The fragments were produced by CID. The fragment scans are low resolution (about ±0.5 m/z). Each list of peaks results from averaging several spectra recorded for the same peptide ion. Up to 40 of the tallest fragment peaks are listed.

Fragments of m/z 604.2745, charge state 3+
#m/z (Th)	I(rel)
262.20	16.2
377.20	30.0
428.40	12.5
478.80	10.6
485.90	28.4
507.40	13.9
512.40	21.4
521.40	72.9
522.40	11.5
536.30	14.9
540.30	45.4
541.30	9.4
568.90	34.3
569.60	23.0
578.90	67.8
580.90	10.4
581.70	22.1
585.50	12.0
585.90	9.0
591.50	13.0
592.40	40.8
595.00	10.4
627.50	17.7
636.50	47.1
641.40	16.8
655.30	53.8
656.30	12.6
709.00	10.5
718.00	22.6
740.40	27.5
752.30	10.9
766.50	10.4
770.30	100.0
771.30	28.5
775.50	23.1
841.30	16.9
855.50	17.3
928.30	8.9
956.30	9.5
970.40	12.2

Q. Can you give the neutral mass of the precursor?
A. The value is 1809.802 Da, the product of (m/z − 1.00728) and 3.

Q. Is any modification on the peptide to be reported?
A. None to report.

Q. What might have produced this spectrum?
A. IRLEEVDDADDYDSR (confidence 0.99)

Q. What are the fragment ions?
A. y(2)+ (262.20), y(3)+ (377.20), b(7)++ (428.40), y(8)++ (478.80), b(8)++ (485.90), b(4)+ (512.40), b(9)++ (521.40), y(9)++ (536.30), y(4)+ (540.30), y(4)+ isotope (541.30), b(10)++ (578.90), y(10)++ (585.90), b(11)-H2O++ (627.50), b(11)++ (636.50), b(5)+ (641.40), y(5)+ (655.30), y(5)+ isotope (656.30), b(12)-H2O++ (709.00), b(12)++ (718.00), b(6)+ (740.40), y(6)-H2O+ (752.30), b(13)-H2O++ (766.50), y(6)+ (770.30), b(13)++ (775.50), y(7)+ (841.30), b(7)+ (855.50), y(8)+ (956.30), b(8)+ (970.40)

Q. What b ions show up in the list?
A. b4, b5, b6, b7, b8, b9, b10, b11, b12 and b13.

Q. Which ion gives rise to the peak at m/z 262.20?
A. m/z 262.20 represents y(2)+, namely the last 2 residues (SR), charge 1+.

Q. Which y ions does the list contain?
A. y2, y3, y4, y5, y6, y7, y8, y9 and y10.

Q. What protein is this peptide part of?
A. Calpain-1 catalytic subunit (Capn1, P97571), residues 399 to 413.